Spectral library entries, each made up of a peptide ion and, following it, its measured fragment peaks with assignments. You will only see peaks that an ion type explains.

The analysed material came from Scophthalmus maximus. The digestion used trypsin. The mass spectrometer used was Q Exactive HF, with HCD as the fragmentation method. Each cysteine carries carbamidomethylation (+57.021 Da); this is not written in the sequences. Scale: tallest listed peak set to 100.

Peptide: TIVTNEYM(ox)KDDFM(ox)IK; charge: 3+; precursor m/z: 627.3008
120.081 5 immonium F
129.102 9 y1-H2O
136.075 8 immonium Y
147.112 11 y1
173.128 4 VT-CO internal
187.144 100 a2
201.124 3 VT internal
215.140 28 b2
260.196 5 y2
314.205 3 b3
407.228 3 y3
554.298 4 y4
663.797 6 b11²⁺
733.320 8 y11²⁺
783.847 21 y12²⁺
784.348 26 y6
801.375 33 y13-CH4SO²⁺
824.381 5 y13-H2O²⁺
833.376 32 y13²⁺
912.442 4 y7
How sure: very strong, 99%

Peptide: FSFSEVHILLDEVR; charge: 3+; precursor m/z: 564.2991
110.072 16 immonium H
120.081 100 immonium F
207.113 21 a2
235.109 12 b2
497.795 8 y8²⁺
631.350 16 y5
655.361 14 y11²⁺
728.899 19 y12²⁺
744.433 24 y6
772.412 15 y13²⁺
857.509 13 y7
994.563 15 y8
How sure: very strong, 99%

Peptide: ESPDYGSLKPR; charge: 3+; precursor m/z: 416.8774
136.076 98 immonium Y
175.119 40 y1
189.088 12 a2
199.070 11 b2-H2O
272.172 20 y2
329.207 14 y6²⁺
344.854 100 y9³⁺
410.737 26 y7²⁺
468.251 44 y8²⁺
516.777 42 y9²⁺
657.409 19 y6
820.469 13 y7
935.496 10 y8
How sure: very strong, 99%